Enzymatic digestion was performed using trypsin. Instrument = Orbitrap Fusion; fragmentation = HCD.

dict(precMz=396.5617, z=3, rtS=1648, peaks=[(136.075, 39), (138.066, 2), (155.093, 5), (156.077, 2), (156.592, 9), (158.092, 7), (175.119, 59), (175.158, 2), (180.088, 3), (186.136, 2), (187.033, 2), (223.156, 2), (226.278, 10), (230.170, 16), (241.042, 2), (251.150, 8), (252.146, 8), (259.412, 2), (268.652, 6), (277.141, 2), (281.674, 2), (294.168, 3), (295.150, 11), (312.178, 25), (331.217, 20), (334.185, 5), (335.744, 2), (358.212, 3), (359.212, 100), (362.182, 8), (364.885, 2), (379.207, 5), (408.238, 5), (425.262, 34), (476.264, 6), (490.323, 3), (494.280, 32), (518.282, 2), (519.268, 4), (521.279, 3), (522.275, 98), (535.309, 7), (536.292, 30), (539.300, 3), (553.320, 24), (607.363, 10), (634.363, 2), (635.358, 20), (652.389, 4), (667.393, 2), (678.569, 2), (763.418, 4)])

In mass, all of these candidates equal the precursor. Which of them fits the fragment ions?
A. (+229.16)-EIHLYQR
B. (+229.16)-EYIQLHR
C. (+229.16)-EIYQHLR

Selected: B, (+229.16)-EYIQLHR. Series b and y, matched ions: 2 for A, 9 for B and 6 for C.

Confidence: 0.99
Explained peaks: immonium Y (136.075), y2++ (156.592), y1-NH3 (158.092), y1 (175.119), int LH-CO (223.156), tag ion (230.170), int LH (251.150), y4-NH3++ (268.652), y2-H2O (294.168), y2-NH3 (295.150), y2 (312.178), a1 (331.217), b1 (359.212), int QLH (379.207), y3-NH3 (408.238), y3 (425.262), a2 (494.280), b2 (522.275), y4-H2O (535.309), y4-NH3 (536.292), y4 (553.320), a3 (607.363), b3 (635.358), b4 (763.418)